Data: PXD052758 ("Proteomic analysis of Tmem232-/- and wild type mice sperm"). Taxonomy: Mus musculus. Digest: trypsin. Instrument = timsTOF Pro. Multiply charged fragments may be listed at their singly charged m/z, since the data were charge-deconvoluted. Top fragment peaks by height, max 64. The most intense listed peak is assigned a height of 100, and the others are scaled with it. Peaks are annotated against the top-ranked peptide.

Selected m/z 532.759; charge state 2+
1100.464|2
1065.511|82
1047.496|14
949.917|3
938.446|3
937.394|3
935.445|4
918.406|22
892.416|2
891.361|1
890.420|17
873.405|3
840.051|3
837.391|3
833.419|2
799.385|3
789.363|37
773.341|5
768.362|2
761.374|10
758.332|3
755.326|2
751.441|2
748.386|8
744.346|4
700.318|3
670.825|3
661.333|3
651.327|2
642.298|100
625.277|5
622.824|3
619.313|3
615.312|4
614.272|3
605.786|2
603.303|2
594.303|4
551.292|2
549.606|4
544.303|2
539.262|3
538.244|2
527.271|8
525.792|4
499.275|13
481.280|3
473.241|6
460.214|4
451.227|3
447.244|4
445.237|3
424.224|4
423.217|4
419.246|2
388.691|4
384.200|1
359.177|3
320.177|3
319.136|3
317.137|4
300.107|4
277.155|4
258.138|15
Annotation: y3 +FEK 423.217 | y4 +D 538.244 | y5 +I 651.327 | y6 +P 748.386 | b2 +C[+57.0215]R 317.137 | b4 +PI 527.271 | b5 +D 642.298 | b6 +F 789.363 | b7 +E 918.406 | y2-H2O 258.138 | b2-NH3 300.107 | b5-NH3 625.277 | a4 499.275 | a6 761.374
Matches:
1. C[+57.0215]RPIDFEK, probability 99%
Elemental formula: C46H73N13O14S | Backbone bonds with an ion: 6 of 7 | Precursor neutral mass: 1063.503 Da